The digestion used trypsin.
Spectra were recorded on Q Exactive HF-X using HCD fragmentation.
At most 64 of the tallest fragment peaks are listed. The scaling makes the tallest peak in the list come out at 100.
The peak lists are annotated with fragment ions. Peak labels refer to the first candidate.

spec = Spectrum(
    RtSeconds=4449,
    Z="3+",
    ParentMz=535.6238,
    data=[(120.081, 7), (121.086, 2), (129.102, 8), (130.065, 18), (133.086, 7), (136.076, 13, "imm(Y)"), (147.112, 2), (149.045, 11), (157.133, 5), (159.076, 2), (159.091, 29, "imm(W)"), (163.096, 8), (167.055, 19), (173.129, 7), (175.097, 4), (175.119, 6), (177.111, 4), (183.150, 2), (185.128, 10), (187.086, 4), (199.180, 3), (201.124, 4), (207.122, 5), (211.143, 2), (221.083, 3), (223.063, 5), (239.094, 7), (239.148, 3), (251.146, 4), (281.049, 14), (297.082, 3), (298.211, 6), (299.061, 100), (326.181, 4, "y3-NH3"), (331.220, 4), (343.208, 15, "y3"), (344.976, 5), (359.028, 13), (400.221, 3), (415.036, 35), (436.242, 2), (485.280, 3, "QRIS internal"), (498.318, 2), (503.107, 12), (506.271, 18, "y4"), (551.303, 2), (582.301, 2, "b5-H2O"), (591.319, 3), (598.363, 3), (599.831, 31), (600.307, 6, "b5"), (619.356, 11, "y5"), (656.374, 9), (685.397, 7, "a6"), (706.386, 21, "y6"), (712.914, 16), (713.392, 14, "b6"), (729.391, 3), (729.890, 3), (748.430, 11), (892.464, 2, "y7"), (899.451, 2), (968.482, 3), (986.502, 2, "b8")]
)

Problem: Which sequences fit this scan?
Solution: DQRISLWSLYPRA (confident, 99%)

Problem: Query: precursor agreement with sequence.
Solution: The calculated m/z equals 535.6230; accordingly, the error equals +1.6 ppm.

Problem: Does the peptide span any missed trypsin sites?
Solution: Yes; the enzyme missed 2, after R3 and R12.

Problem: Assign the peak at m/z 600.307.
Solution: The signal at m/z 600.307 corresponds to b5, namely the first 5 residues (DQRIS), charge 1+.